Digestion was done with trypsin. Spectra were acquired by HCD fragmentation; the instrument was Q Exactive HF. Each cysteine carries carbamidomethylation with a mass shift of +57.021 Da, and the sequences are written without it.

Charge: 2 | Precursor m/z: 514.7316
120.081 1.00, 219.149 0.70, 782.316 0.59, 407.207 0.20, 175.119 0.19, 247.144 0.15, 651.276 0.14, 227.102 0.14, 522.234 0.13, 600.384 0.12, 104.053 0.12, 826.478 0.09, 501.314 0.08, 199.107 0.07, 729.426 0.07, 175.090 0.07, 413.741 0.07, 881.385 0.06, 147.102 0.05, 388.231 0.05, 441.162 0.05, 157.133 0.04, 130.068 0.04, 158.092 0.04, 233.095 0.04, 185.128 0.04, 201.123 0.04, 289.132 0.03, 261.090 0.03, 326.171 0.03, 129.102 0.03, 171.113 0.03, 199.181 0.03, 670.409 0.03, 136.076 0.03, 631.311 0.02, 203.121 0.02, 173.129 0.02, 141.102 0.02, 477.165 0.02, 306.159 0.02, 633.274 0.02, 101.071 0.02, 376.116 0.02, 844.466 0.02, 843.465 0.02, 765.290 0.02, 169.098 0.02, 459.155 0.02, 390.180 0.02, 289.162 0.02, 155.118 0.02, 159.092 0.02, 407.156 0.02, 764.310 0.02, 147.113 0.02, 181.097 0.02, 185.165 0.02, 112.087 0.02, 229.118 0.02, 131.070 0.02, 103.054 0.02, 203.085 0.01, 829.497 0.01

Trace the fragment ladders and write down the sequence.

Precursor record: m/z 514.7316 | charge 2+ | neutral mass 1027.449 Da.

y series (read from the C-terminus; start 19.018, water plus a proton):
y1 175.119: +156.101 = R
y2 306.159: +131.040 = M
y3 407.207: +101.048 = T
y4 522.234: +115.027 = D
y5 651.276: +129.042 = E
y6 782.316: +131.040 = M
y7 881.385: +99.069 = V
Whole peptide (MH+) minus the last y ion: 147.07 = F

The peptide that matches is FVMEDTMR, with a calculated mass of 1027.447 Da.

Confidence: almost certain, 99%
Annotated peaks:
| m/z | ion |
|---|---|
| 104.05 | immonium M |
| 112.09 | immonium R-NH3 |
| 120.08 | immonium F |
| 158.09 | y1-NH3 |
| 175.12 | y1 |
| 219.15 | a2 |
| 233.10 | int. TM |
| 247.14 | b2 |
| 261.09 | int. ME |
| 289.13 | y2-NH3 |
| 306.16 | y2 |
| 376.12 | int. MED |
| 390.18 | y3-NH3 |
| 407.21 | y3 |
| 477.17 | int. MEDT |
| 522.23 | y4 |
| 651.28 | y5 |
| 764.31 | y6-H2O |
| 765.29 | y6-NH3 |
| 782.32 | y6 |
| 881.39 | y7 |